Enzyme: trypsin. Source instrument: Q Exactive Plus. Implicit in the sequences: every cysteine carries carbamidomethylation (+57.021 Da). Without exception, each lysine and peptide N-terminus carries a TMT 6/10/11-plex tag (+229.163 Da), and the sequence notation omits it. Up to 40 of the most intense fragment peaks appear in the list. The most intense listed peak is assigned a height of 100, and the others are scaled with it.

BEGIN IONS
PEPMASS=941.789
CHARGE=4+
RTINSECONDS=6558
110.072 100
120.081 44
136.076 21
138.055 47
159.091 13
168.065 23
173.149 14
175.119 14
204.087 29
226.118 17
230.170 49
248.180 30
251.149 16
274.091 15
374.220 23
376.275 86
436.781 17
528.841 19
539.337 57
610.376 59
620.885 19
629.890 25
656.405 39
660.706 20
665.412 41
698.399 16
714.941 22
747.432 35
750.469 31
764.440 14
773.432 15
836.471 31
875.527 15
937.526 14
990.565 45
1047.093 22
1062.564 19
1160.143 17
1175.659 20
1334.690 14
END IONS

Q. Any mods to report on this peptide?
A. None to report.

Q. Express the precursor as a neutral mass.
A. Applying (m/z − 1.00728) × 4 yields 3763.127 Da.

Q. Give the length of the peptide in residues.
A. 30 residues in total.

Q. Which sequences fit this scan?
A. {"KVADALTTAVAHLDDLPGALSALSDLHAYK": "99%"}

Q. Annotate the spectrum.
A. 110.072 imm. H; 136.076 imm. Y; 226.118 int. PGA; 230.170 tag ion; 251.149 int. HL; 374.220 y4 2+; 376.275 y1; 436.781 b4 2+; 528.841 b6 2+; 539.337 y2; 610.376 y3; 620.885 b8-H2O 2+; 629.890 b8 2+; 656.405 b9-H2O 2+; 660.706 b15 3+; 665.412 b9 2+; 698.399 b16 3+; 714.941 b10 2+; 747.432 y4; 750.469 b11 2+; 773.432 b19 3+; 836.471 y14 2+; 875.527 b13 2+; 937.526 parent-NH3 4+; 990.565 b15 2+; 1047.093 b16 2+; 1062.564 y7; 1175.659 y8

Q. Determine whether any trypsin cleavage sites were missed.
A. The peptide has 1, after K1.